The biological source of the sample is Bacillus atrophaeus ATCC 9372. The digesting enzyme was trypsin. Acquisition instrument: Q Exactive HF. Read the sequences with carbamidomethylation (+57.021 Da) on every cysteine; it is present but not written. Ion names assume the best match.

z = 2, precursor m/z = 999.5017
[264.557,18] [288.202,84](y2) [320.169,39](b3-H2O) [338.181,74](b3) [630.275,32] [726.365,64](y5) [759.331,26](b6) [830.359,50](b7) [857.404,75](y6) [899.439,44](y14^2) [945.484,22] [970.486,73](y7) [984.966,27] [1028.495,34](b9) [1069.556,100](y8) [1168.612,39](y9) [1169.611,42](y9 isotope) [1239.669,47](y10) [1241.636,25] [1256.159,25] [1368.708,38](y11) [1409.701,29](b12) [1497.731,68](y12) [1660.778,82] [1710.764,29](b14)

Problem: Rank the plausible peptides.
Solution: ISHYEEAVVLMHWDLR - high

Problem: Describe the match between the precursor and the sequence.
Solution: By calculation the m/z is 999.4987, which means an error of +3.0 ppm.